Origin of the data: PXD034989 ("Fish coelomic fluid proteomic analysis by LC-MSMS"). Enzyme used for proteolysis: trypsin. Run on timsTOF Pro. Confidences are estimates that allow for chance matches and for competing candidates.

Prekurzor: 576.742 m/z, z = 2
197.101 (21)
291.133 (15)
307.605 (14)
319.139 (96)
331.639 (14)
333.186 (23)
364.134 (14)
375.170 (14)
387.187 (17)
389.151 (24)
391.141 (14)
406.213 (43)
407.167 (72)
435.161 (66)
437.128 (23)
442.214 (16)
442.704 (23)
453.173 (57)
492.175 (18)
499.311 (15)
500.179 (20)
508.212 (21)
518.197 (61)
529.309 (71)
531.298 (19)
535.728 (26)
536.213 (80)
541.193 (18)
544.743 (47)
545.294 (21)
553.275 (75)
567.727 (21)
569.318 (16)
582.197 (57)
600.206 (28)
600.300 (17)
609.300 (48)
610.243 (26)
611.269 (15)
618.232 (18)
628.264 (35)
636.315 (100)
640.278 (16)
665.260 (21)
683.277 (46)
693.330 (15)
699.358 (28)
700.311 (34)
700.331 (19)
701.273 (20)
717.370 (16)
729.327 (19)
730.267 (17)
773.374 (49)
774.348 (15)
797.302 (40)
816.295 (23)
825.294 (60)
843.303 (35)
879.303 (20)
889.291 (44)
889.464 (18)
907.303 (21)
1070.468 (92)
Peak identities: y3 at 406.213, b4-H2O at 435.161, b4 at 453.173, precursor-CH4SO++ at 544.743, y4 at 553.275, b5-H2O at 582.197, b5 at 600.206, y5-CH4SO at 636.315, y5-NH3 at 683.277, y5 at 700.311, y6-CH4SO at 773.374, b7-CH4SO at 843.303, a7 at 879.303, b7-H2O at 889.291, b7 at 907.303
Peptide matches: {"EGEHM(ox)FC(cam)VK": 0.99}
Theoretical neutral mass: 1151.4740 Da | Intensity explained: 34% | Cleavages seen: 4 of 8 | Neutral mass: 1151.469 Da